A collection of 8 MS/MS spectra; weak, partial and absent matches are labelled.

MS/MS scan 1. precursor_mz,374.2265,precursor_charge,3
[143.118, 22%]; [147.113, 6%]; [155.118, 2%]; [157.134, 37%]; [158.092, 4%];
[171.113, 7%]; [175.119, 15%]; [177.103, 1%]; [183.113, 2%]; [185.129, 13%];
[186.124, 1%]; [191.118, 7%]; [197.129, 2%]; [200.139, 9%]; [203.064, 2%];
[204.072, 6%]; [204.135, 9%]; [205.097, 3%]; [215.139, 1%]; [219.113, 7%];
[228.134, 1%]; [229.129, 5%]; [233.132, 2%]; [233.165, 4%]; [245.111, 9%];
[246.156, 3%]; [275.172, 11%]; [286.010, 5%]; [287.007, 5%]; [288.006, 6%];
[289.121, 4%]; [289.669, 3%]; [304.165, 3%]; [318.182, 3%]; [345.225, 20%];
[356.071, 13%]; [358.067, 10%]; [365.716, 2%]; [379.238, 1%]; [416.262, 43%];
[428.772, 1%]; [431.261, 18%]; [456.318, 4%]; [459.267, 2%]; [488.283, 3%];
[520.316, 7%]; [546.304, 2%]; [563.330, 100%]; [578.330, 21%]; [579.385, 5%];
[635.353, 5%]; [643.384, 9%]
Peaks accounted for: no assignments
Proposed peptides: no confident match
Observed mass: 1119.658 Da

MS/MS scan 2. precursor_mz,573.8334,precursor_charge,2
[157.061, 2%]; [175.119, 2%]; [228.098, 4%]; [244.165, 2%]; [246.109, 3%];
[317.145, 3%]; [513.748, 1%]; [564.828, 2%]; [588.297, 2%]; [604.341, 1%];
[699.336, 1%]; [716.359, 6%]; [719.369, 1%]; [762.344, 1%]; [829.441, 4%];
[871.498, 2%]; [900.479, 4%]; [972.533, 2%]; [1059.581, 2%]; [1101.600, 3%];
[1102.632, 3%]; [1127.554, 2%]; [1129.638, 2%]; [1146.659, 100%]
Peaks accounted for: no assignments
Proposed peptides: unidentified
Observed mass: 1145.652 Da

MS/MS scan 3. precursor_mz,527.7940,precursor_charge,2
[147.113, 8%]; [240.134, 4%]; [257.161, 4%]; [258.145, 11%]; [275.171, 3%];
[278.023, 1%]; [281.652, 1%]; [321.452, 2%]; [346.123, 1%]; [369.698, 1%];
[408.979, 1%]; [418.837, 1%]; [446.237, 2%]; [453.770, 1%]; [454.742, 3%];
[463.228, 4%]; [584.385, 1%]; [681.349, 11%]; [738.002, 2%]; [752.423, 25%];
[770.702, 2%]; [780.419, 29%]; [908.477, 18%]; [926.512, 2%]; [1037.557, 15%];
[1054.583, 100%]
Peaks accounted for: no assignments
Proposed peptides: unknown
Observed mass: 1053.573 Da

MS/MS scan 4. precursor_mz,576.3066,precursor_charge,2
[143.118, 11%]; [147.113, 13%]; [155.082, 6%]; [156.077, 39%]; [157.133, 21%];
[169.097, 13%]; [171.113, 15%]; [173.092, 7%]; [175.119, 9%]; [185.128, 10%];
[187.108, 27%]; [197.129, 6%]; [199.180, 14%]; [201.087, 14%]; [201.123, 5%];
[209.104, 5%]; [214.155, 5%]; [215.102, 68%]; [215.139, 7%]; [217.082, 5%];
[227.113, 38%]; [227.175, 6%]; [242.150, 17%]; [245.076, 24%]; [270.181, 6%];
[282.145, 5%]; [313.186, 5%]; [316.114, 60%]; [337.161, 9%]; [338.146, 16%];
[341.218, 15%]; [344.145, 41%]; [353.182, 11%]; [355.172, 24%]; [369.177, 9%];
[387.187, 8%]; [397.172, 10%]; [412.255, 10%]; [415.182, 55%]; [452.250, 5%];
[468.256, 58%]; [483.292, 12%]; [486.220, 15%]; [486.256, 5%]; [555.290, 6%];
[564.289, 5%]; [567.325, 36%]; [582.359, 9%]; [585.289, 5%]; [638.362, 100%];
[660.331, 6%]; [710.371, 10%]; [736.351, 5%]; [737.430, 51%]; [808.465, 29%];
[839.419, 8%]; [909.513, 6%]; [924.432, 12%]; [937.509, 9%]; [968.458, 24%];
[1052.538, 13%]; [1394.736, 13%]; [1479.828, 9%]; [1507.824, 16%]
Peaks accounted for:
147.113  y1
567.325  y5
638.362  y6
737.430  y7
245.076  b2
415.182  b4
585.289  b6
397.172  b4-H2O
217.082  a2
387.187  a4
270.181  GIV internal
341.218  GIVA internal
Proposed peptides:
1) EDGIVASVHPK | moderate, 65%
2) VDEAYSIAKR | very weak, 20%
3) something else | very weak, 15%
Another sequence also explains some of the peaks.
Observed mass: 1150.599 Da

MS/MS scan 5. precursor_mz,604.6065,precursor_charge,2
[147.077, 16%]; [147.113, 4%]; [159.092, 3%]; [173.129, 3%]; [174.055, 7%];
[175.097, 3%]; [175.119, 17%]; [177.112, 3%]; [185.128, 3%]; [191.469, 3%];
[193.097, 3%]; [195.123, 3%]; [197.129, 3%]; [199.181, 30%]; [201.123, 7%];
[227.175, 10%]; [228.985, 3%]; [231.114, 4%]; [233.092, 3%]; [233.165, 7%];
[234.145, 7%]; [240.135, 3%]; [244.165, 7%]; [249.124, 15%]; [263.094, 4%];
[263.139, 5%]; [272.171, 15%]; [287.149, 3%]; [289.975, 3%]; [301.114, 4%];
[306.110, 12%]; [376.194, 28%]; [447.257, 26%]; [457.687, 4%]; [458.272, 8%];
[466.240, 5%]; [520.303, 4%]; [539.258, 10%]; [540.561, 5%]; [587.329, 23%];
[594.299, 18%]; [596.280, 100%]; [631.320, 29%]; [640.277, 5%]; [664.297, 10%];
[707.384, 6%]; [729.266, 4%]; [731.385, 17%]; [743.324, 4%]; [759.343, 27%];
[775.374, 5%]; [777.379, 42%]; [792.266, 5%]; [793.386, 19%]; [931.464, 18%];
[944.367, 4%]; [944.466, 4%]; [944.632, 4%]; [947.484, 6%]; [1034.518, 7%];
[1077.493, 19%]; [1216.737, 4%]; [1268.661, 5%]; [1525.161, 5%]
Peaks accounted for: no assignments
Proposed peptides: no peptide assigned
Observed mass: 1207.198 Da

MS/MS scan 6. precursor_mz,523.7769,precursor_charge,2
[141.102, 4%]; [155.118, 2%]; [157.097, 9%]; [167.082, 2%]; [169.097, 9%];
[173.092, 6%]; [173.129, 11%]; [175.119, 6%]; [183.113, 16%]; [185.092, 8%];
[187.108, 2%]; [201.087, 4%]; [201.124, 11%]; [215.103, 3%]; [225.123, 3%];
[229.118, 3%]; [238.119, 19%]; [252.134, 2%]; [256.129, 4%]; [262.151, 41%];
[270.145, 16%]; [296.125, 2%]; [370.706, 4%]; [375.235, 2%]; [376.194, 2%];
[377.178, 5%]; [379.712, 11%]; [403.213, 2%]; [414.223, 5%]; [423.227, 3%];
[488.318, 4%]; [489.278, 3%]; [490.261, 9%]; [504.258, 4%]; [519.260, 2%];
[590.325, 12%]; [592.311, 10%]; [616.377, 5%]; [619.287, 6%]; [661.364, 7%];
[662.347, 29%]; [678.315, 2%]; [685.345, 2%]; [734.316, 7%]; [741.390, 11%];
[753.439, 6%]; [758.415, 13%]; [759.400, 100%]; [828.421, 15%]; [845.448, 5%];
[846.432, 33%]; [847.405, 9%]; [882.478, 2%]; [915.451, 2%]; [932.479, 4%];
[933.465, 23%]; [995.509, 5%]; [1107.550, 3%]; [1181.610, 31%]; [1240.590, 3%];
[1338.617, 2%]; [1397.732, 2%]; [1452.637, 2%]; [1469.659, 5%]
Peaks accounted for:
175.119  y1
262.151  y2
375.235  y3
488.318  y4
Proposed peptides:
1) DNEISILSR | weak, 50%
2) something else | weak, 50%
Observed mass: 1045.539 Da

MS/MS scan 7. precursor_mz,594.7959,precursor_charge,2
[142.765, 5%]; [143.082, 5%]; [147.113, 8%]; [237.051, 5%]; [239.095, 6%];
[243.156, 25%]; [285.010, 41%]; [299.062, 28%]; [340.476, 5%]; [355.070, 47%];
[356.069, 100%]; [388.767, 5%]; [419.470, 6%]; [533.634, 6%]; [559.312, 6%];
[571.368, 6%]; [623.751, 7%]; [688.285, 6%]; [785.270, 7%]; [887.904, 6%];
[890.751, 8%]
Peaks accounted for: no assignments
Proposed peptides: none found
Observed mass: 1187.577 Da

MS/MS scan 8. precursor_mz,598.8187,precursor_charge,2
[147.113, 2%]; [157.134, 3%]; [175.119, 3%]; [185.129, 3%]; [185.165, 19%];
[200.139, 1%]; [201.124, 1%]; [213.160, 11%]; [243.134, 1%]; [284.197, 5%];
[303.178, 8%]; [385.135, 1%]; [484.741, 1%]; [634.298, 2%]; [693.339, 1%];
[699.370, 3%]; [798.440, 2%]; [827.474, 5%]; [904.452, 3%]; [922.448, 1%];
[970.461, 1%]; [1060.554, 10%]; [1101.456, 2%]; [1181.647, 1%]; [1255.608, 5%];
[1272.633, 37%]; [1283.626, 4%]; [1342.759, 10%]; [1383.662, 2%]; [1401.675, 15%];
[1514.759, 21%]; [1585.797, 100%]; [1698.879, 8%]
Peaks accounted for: no assignments
Proposed peptides: no confident match
Observed mass: 1195.623 Da

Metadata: The sample material stems from Mus musculus. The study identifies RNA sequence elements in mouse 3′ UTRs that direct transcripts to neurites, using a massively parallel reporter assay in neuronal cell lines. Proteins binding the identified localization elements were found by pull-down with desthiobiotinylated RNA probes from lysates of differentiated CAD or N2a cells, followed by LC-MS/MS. Digestion was done with trypsin. The peptides were measured on Q Exactive HF. The peak lists were processed by MaxQuant, which moves fragments of known charge to their 1+ m/z.